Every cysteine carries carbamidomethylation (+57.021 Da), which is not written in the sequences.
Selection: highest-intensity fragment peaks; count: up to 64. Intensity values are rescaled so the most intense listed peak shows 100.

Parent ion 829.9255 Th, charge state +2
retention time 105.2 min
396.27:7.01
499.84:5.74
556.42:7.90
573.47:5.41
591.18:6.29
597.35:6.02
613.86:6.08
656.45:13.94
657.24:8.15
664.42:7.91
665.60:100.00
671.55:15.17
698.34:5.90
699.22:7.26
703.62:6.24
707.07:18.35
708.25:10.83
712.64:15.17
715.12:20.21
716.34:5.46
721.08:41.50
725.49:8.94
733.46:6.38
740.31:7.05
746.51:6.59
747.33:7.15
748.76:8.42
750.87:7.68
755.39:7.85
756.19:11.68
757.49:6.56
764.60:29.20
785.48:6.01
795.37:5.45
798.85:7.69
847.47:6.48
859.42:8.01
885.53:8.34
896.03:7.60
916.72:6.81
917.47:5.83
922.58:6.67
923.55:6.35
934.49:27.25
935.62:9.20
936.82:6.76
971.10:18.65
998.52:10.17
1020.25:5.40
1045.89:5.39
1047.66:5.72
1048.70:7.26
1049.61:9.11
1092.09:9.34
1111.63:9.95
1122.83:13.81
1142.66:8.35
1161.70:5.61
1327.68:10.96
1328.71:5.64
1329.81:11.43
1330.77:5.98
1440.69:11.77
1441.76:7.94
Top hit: DDVPANLSNCKLLSL [high, 99%]
Mods: only the fixed ones | Mass error: +1.2 ppm | Explained intensity: 48% | Bond coverage: 11 of 14 | Species: Schizosaccharomyces pombe | Observed mass: 1657.836 Da
Peaks accounted for: 573.47 -> y5 | 733.46 -> y6 | 847.47 -> y7 | 934.49 -> y8 | 1047.66 -> y9 | 1161.70 -> y10 | 1329.81 -> y12 | 665.60 -> y12(2+) | 715.12 -> y13(2+) | 725.49 -> b7 | 1327.68 -> b12 | 1440.69 -> b13 | 721.08 -> b13(2+) | 764.60 -> b14(2+) | 556.42 -> y5-17 | 917.47 -> y8-17 | 795.37 -> b8-17 | 935.62 -> y8+i | 1328.71 -> b12+i | 1330.77 -> y12+i | 1441.76 -> b13+i

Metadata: The sample was prepared from Schizosaccharomyces pombe OY26. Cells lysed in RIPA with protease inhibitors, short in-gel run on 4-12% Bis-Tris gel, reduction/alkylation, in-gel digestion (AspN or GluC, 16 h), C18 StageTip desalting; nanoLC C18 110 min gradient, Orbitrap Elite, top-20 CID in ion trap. The protease here was Asp-N. Instrument used: LTQ Orbitrap Elite. Fragmentation used: CID. The fragment scans are low resolution (about ±0.5 m/z).